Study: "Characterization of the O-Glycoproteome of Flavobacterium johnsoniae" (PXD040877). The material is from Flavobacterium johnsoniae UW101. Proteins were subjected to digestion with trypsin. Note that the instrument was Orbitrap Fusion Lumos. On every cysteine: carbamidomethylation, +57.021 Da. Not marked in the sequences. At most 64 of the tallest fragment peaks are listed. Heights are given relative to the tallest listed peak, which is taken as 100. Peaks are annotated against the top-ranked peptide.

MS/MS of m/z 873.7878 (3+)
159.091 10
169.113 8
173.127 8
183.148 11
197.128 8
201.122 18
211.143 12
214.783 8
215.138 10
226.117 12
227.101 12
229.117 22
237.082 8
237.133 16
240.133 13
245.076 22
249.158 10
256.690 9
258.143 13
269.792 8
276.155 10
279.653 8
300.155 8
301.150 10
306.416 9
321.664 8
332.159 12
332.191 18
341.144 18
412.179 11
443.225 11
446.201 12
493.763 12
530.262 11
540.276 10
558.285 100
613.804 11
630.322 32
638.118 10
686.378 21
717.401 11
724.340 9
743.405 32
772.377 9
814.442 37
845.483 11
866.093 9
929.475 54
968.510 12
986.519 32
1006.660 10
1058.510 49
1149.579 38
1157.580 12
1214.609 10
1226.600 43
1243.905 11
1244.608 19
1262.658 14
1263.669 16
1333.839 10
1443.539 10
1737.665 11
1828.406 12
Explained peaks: 332.191 -> y3 | 558.285 -> y5 | 686.378 -> y6 | 986.519 -> y10 | 493.763 -> y10 2+ | 1149.579 -> y11 | 1262.658 -> y12 | 630.322 -> b6 | 743.405 -> b7 | 814.442 -> b8 | 929.475 -> b9 | 1058.510 -> b10 | 1157.580 -> b11 | 1244.608 -> b12 | 201.122 -> y2-NH3 | 443.225 -> y4-H2O | 540.276 -> y5-H2O | 968.510 -> y10-H2O | 1226.600 -> b12-H2O | 613.804 -> b12-H2O 2+ | 227.101 -> int(PE) | 229.117 -> int(EV) | 245.076 -> int(DE) | 300.155 -> int(IAD) | 301.150 -> int(GGSV) | 341.144 -> int(PEN) | 412.179 -> int(PENA) | 1263.669 -> y12 iso1
Rank 1: [Delta:H(2)C(2)]-KAFGAEIADEVSILYGGSVKPENAK
How sure: unlikely